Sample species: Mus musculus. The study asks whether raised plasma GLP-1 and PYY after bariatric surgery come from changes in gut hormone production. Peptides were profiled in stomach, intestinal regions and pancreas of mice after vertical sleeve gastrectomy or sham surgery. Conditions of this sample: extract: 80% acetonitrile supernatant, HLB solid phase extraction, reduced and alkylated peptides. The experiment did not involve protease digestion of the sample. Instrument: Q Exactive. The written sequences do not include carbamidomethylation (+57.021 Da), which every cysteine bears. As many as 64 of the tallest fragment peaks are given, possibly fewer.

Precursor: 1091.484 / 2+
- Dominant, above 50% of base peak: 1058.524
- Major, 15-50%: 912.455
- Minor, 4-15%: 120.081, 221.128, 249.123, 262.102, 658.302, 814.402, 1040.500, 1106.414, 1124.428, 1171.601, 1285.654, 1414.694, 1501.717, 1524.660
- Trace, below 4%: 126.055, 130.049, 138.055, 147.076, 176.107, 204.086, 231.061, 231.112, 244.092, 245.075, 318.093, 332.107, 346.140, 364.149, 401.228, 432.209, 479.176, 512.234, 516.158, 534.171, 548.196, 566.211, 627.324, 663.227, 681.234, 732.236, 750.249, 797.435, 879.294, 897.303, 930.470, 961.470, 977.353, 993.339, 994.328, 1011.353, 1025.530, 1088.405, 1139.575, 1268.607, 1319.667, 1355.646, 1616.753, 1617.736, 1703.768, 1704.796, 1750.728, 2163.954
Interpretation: FTDDSDSENLPFRPEGLDQ - 99%
Mods: none
Matched intensity: 82%
From protein: Peptide YY (Pyy, Q9EPS2)
Protein positions: 79-97
Taxon: Mus musculus
Measured neutral mass: 2180.953 Da
Order taken from the database: F1-T2, P14-E15, G16-L17
Marked peaks: y9 at 1058.524 | y11 at 1285.654 | y7 at 814.402 | y6 at 658.302 | b10 at 1124.428 | y13 at 1501.717 | b13 at 1524.660 | imm. F at 120.081 | y10 at 1171.601 | y2 at 262.102 | a2 at 221.128 | y12 at 1414.694 | b2 at 249.123 | b10-H2O at 1106.414 | y8 at 961.470 | b9 at 1011.353 | y1 at 147.076 | b4 at 479.176 | PEGLD internal at 512.234 | b6 at 681.234 | y14 at 1616.753 | b6-H2O at 663.227 | PFRPE internal at 627.324 | b9-NH3 at 994.328 | b8-H2O at 879.294 | PFR internal at 401.228 | b3-H2O at 346.140 | TDD internal at 332.107 | y15 at 1703.768 | b8 at 897.303 | b7-H2O at 750.249 | y1-NH3 at 130.049 | b9-H2O at 993.339 | DDS internal at 318.093 | b3 at 364.149 | b2-H2O at 231.112 | DD internal at 231.061 | b5 at 566.211 | y2-H2O at 244.092 | b5-H2O at 548.196 | y2-NH3 at 245.075 | y4 at 432.209